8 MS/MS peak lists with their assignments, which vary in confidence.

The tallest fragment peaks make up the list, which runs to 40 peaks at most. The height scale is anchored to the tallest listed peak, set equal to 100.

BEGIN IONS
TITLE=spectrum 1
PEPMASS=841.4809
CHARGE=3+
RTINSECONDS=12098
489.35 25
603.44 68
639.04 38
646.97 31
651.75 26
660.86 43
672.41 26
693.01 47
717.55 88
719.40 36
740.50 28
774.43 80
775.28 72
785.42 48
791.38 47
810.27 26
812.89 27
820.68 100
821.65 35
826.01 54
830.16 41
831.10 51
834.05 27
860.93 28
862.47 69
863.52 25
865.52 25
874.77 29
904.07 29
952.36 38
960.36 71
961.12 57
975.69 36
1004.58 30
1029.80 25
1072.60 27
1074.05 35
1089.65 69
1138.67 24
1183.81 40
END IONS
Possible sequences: {"(+229.16)-LAEELPSLTHLNLSGN(+0.98)NLK(+229.16)": "highly likely, 95%"}
Elemental formula: C106[13C]8H190N26[15N]2O35
Matched intensity: 50%
Identified fragments: 489.35 [y2]; 603.44 [y3]; 660.86 [b10^2 or y16^3]; 672.41 [b4]; 717.55 [b11^2]; 774.43 [b12^2]; 785.42 [b5]; 831.10 [b13^2]; 862.47 [y6]; 863.52 [y6+i]; 865.52 [b14-H2O^2 or b6-NH3]; 874.77 [b14^2]; 960.36 [b16^2]; 975.69 [y7]; 1072.60 [y8-NH3]; 1074.05 [b18^2]; 1089.65 [y8]; 1183.81 [b9]

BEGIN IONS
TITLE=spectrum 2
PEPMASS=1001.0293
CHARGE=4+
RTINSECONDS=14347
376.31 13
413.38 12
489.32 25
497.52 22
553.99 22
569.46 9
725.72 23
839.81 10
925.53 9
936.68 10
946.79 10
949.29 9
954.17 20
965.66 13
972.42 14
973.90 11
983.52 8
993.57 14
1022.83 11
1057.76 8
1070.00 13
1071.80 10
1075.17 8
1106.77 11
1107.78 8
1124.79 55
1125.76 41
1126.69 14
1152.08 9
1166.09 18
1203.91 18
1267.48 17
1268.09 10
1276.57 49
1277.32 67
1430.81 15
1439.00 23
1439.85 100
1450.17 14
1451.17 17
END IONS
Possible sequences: {"(+229.16)-LLLQQVSLPEVPGEYSM(+15.99)SVTGEGC(+57.02)VYLQTSLK(+229.16) selected as M+1": "about even, 55%"}
Identified fragments: 376.31 [y1]; 489.32 [y2]; 569.46 [b3]; 725.72 [b11^2]; 993.57 [b7-H2O]; 1106.77 [b8-H2O]; 1124.79 [b8]; 1125.76 [b8+i]; 1203.91 [b9-H2O]; 1276.57 [y21^2]; 1439.00 [y24^2]; 1450.17 [b11]

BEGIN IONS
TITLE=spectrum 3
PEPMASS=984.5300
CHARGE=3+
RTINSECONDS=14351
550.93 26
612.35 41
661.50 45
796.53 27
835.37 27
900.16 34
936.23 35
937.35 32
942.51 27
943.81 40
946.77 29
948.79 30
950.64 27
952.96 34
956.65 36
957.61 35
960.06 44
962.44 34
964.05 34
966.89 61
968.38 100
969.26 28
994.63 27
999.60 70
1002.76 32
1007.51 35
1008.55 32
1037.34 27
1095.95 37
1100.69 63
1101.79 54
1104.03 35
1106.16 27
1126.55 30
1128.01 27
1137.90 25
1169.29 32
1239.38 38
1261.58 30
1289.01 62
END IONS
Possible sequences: {"(+229.16)-GLVLIAFSQYLQQ(+0.98)C(+57.02)PFDEHVK(+229.16)": "less likely, 15%", "(+229.16)-GLVLIAFSQYLQ(+0.98)QC(+57.02)PFDEHVK(+229.16)": "less likely, 15%", "(+229.16)-GLVLIAFSQ(+0.98)YLQQC(+57.02)PFDEHVK(+229.16)": "less likely, 5%"}
Identified fragments, assuming the first: 550.93 [y7^2]; 612.35 [y3 or b4]; 661.50 [b10^2]; 796.53 [b6]; 943.81 [b7]; 1100.69 [y7]; 1101.79 [y7+i]; 1106.16 [b17^2]; 1239.38 [b19^2]; 1289.01 [b20^2]

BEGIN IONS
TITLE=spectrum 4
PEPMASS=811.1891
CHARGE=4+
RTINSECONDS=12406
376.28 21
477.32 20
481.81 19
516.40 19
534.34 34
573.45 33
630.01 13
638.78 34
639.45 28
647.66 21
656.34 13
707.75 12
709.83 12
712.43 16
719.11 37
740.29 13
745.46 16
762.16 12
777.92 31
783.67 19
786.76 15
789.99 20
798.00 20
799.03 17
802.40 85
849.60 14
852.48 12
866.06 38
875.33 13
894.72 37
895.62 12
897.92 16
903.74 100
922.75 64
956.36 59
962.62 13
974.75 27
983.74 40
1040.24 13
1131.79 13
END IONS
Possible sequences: {"(+229.16)-SAYALGGLGSGIC(+57.02)PN(+0.98)K(+229.16)ETLMDLGTK(+229.16)": "about even, 50%"}
Identified fragments: 376.28 [y1]; 477.32 [y2]; 516.40 [y3-H2O]; 534.34 [y3]; 630.01 [b12-H2O^2]; 638.78 [b12^2]; 647.66 [y4]; 656.34 [y13^3]; 709.83 [b13-H2O^2]; 719.11 [b13^2]; 745.46 [y5-NH3]; 849.60 [b7]; 903.74 [y12^2]; 962.62 [b8]; 974.75 [y13-H2O^2]; 983.74 [y13^2]; 1040.24 [y14^2]; 1131.79 [y17-H2O^2]

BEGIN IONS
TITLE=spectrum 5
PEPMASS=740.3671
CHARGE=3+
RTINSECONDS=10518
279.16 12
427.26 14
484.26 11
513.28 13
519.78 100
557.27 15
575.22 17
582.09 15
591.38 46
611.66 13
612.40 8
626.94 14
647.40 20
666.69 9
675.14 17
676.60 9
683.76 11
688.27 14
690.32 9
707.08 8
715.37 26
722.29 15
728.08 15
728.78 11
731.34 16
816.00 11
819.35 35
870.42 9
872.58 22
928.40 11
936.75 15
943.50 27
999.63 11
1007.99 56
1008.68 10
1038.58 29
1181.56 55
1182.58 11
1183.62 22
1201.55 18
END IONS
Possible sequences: {"(+229.16)-APDVQLNAPDVDVHGQEW": "highly likely, 90%"}
Elemental formula: C95[13C]4H148N25[15N]O32
Matched intensity: 49%
Specificity: one end was not made by the enzyme
Identified fragments: 513.28 [b3]; 519.78 [b8^2]; 591.38 [y10^2]; 612.40 [b4]; 626.94 [y11^2]; 683.76 [y12^2]; 731.34 [y13-H2O^2]; 870.42 [y7]; 943.50 [b16^2]; 1007.99 [b17^2]; 1038.58 [b8]; 1181.56 [y10]; 1182.58 [y10+i]

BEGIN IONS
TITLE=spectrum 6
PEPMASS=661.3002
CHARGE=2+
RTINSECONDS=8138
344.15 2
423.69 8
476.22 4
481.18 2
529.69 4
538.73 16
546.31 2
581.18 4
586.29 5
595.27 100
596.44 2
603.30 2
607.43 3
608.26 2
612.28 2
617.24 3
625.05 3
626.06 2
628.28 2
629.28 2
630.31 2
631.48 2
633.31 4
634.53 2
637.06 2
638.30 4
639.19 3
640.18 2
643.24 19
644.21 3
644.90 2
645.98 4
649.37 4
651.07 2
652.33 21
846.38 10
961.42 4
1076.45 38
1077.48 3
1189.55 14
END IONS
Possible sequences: {"(+229.16)-DASDDLDDLN": "highly likely, 90%"}
Elemental formula: C50[13C]4H85N12[15N]O25
Matched intensity: 30%
Specificity: one end was not made by the enzyme
Identified fragments: 476.22 [y4]; 652.33 [parent-H2O^2]; 846.38 [b6]; 961.42 [b7]; 1076.45 [b8]; 1077.48 [b8+i]; 1189.55 [b9]

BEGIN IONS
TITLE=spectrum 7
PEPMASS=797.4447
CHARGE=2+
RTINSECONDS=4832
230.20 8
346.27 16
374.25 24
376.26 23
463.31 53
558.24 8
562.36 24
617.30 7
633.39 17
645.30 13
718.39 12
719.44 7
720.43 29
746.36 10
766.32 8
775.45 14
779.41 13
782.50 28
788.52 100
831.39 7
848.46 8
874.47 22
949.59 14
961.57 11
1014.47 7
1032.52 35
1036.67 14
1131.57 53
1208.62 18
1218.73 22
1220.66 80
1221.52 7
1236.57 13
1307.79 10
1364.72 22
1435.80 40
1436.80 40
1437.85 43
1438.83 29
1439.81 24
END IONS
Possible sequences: {"(+229.16)-TASSGSQLAEGK(+229.16)": "almost certain, 99%"}
Elemental formula: C61[13C]8H118N16[15N]2O24
Matched intensity: 37%
Specificity: one end was not made by the enzyme
Identified fragments: 374.25 [a2]; 376.26 [y1]; 558.24 [b4-H2O]; 562.36 [y3]; 633.39 [b5 or y4]; 720.43 [b6]; 746.36 [y5]; 788.52 [parent-H2O^2]; 831.39 [b7-NH3]; 848.46 [b7]; 874.47 [y6]; 961.57 [y7 or b8]; 1014.47 [b9-H2O]; 1032.52 [b9]; 1218.73 [b11]

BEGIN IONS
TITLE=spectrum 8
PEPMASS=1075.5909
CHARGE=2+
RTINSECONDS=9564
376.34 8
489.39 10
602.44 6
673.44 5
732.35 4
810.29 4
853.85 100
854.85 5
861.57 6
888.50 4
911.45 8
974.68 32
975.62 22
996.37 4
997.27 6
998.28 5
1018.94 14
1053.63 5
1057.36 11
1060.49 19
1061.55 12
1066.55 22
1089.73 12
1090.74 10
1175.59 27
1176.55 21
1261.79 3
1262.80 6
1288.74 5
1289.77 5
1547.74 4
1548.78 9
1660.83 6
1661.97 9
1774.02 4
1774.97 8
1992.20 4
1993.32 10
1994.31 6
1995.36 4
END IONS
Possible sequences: {"(+229.16)-ESLSSQLSNLQK(+229.16)DSR": "highly likely, 90%"}
Elemental formula: C84[13C]8H158N24[15N]2O32
Matched intensity: 26%
Specificity: one end was not made by the enzyme
Identified fragments: 861.57 [b6]; 974.68 [b7]; 1066.55 [parent-H2O^2]; 1089.73 [y7]; 1090.74 [y7+i]; 1175.59 [b9]; 1288.74 [b10]; 1774.97 [y14-NH3]

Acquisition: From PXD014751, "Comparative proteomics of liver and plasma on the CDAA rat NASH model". Origin (species): Rattus norvegicus. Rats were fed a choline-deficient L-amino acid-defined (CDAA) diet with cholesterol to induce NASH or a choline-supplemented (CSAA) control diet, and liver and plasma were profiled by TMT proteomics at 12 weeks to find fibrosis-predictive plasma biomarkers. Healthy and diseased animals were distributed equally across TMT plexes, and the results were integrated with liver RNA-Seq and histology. Proteins were proteolysed with trypsin. Acquisition details: instrument Orbitrap Fusion Lumos, fragmentation CID. Fragment masses are of low resolution, good to about 0.5 m/z.